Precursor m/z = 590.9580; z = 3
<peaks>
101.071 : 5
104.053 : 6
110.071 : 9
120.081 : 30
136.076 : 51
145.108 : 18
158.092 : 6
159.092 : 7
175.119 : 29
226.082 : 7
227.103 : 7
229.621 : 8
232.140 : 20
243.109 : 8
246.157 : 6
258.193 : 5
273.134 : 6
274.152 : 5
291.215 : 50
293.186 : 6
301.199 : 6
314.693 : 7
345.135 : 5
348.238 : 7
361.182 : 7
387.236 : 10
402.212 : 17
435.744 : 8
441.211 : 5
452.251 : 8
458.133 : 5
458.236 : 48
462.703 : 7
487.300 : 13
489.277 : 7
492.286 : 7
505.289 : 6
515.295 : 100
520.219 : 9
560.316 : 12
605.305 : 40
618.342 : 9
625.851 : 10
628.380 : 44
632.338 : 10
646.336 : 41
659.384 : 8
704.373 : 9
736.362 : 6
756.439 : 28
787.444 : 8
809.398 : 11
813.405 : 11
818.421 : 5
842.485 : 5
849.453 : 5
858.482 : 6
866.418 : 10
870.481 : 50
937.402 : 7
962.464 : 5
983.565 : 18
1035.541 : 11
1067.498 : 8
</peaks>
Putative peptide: (itraq4)-LEQMYGSNVFPEGR
Estimated confidence: confident
Mods: an iTRAQ 4-plex tag on the N-terminus; Elemental formula: C75[13C]3H119N20[15N]O24S; Monoisotopic mass: 1769.8529 Da; Precursor mass error: -0.4 ppm; Explained intensity: 54%; Backbone bonds with an ion: 13 of 13; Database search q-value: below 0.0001; Organism: Mus musculus; Observed mass: 1769.852 Da; Residues whose order the peaks leave open: none
Fragment ions:
101.071,imm(Q)
104.053,imm(M)
120.081,imm(F)
136.076,imm(Y)
145.108,tag ion
158.092,y1-17
175.119,y1
227.103,int PE
229.621,y4^2
232.140,y2
258.193,b1
361.182,y3
387.236,b2
441.211,y4-17
458.236,y4
487.300,a3
515.295,b3
605.305,y5
618.342,a4
646.336,b4
704.373,y6
809.398,b5
818.421,y7
866.418,b6
962.464,y9
1067.498,b8

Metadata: The sample was obtained from Mus musculus. Sample details: material: sperm; itraq mix: Cmtm4 knockout and wild type. enzyme=trypsin. MS used: Q Exactive.